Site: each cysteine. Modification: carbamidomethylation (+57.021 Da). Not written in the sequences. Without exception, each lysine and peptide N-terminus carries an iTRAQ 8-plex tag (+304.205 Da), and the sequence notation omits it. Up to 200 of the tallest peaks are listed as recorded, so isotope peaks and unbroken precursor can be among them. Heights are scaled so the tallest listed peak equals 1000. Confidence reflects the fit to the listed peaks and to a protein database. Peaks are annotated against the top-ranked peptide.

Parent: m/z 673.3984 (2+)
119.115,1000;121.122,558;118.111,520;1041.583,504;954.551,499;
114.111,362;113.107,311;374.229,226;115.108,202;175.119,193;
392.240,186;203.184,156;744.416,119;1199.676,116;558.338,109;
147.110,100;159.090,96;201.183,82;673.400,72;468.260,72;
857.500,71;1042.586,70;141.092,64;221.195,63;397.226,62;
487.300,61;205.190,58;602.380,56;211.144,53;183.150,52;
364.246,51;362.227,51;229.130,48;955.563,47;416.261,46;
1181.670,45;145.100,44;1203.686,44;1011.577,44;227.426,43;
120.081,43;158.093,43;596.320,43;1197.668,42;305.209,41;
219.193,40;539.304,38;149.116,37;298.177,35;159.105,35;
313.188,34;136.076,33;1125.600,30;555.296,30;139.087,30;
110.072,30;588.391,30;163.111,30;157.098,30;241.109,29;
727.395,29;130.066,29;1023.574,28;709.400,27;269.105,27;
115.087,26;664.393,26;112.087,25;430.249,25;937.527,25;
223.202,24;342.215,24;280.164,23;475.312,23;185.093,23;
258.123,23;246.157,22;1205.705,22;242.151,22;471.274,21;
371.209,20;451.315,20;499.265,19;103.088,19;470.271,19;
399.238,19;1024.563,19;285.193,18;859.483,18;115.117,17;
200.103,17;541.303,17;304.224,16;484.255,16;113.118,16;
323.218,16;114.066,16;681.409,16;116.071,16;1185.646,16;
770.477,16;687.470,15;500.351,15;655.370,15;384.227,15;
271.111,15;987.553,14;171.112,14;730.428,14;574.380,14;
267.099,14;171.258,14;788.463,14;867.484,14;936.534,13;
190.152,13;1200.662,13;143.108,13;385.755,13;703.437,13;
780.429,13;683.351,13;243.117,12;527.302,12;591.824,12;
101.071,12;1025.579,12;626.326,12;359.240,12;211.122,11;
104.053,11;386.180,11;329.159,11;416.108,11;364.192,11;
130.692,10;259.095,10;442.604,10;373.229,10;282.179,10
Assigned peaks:
mz,ion
175.119,y1 +R
246.157,y2 +A
359.240,y3 +L
416.261,y4 +G
487.300,y5 +A
558.338,y6 +A
744.416,y7 +W
857.500,y8 +L
954.551,y9 +P
392.240,b1 +S
602.380,b3 +PL
788.463,b4 +W
987.553,b7 +AAG
158.093,y1-17
229.130,y2-17
342.215,y3-17
399.238,y4-17
470.271,y5-17
541.303,y6-17
727.395,y7-17
937.527,y9-17
364.246,a1
574.380,a3
664.393,precursor-18(2+)
673.400,precursor(2+)
200.103,int. AAG
242.151,int. AGL
313.188,int. AAGL
329.159,int. WAA
371.209,int. LWA
386.180,int. WAAG
397.226,int. PLW
468.260,int. PLWA
596.320,int. PLWAAG
112.087,immonium R-17
159.090,immonium W
113.107,reporter
113.118,reporter
114.111,reporter
115.108,reporter
115.117,reporter
118.111,reporter
119.115,reporter
121.122,reporter
955.563,y9+i
Peptide candidates:
- SPLWAAGLAR - 0.99
Modified residues: only the fixed ones
Error: +0.1 ppm
Bond coverage: 9 of 9
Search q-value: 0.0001
Precursor neutral mass: 1344.782 Da

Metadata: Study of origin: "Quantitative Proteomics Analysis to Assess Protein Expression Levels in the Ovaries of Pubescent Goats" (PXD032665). The material is from Capra hircus. Recorded for this sample: strain: Anhui white goat; material: ovary; itraq mix: prepubertal and pubertal ovaries. The peptides result from digestion with trypsin. The mass spectrometer was Q Exactive HF.